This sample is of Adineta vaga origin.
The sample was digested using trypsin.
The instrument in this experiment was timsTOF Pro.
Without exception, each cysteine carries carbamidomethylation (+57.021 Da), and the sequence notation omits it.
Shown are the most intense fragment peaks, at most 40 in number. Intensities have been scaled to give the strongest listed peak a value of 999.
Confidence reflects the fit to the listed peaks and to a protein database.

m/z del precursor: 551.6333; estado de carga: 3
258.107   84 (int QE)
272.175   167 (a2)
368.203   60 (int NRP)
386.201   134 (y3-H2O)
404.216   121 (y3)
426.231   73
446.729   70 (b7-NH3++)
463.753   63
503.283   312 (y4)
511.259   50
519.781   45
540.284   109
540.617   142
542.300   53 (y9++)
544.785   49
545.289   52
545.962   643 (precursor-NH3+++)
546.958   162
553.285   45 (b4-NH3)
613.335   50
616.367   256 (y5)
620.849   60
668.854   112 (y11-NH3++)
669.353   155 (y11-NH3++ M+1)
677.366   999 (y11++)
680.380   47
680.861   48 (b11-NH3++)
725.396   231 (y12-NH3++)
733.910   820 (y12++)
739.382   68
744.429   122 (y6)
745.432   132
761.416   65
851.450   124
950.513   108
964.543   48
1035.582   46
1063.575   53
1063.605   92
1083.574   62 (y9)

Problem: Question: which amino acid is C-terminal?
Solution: K, lysine.

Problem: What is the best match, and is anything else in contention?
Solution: WLNRPNQQLVQEK (0.99)

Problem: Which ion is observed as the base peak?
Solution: m/z 677.366 is y11++: the last 11 residues (NRPNQQLVQEK), charge 2+.

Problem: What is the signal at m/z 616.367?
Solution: It is y5 at m/z 616.367: the last 5 residues (LVQEK), charge 1+.

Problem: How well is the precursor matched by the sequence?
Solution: Compared with the calculated m/z (551.6338), the error amounts to -0.8 ppm.